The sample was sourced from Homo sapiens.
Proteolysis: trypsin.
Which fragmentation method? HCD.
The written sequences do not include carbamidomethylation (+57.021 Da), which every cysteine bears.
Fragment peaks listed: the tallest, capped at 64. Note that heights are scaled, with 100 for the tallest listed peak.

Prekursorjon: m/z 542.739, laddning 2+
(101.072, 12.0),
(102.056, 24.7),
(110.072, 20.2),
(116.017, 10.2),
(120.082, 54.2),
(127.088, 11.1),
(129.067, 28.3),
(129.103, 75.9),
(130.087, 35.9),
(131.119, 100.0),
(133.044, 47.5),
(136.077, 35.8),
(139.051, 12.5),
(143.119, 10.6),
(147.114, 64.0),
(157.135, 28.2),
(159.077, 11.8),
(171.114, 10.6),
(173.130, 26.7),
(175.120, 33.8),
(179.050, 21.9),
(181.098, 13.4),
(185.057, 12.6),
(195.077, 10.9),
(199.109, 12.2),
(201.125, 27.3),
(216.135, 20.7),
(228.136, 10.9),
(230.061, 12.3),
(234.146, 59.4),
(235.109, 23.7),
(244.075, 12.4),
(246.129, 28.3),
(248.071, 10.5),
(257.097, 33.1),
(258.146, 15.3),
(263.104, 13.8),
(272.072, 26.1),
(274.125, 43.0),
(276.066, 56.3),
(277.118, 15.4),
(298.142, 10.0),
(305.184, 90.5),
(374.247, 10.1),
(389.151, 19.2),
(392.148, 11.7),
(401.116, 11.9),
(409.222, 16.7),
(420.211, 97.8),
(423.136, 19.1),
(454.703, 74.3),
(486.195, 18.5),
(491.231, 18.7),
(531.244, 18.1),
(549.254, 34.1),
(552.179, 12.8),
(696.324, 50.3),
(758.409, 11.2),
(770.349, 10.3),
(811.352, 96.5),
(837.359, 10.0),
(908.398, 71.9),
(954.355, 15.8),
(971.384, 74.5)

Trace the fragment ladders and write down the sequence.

With m/z 542.739 and charge 2+, the precursor has a neutral mass of 1083.463 Da.

y series from the C-terminal end, starting value H2O + H+ (19.018):
y1 147.114: +128.096 = K
y2 234.146: +87.032 = S
y3 305.184: +71.038 = A
y4 420.211: +115.027 = maybe D
y5 549.254: +129.043 = E
y6 696.324: +147.070 = F
y7 811.352: +115.028 = D
y8 971.384: +160.032 = C(+57.02)
Final y -> MH+: 113.09 = L/I

With a proton (1.007) as the starting point, the b ladder from the N-terminus reads:
b2 274.125: +273.118 = a mass that would fit C(+57.02) + L/I, or S + W
b3 389.151: +115.026 = D

From these steps alone: LCDFE(115.027 Da)ASK. L stands for leucine or isoleucine, which have the same mass.

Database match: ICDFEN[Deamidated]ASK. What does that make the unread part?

Gap 115.027 -> N[Deamidated] (115.027)
Calculated mass 1083.454 Da; observed 1083.463 Da.

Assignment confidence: very strong, 99%
Fragment matches:
imm. E: 102.06
imm. F: 120.08
y1-H2O: 129.10
y1-NH3: 130.09
imm. C(cam): 133.04
y1: 147.11
int. AS: 159.08
y2-H2O: 216.14
y2: 234.15
int. DF-CO: 235.11
a2: 246.13
int. CD-CO: 248.07
int. DF: 263.10
b2: 274.13
int. CD: 276.07
int. FE: 277.12
y3: 305.18
b3: 389.15
int. DFE: 392.15
y4: 420.21
int. CDF: 423.14
y8^2: 486.20
y5-H2O: 531.24
y5: 549.25
int. CDFE: 552.18
y6: 696.32
y7: 811.35
y8-NH3: 954.36
y8: 971.38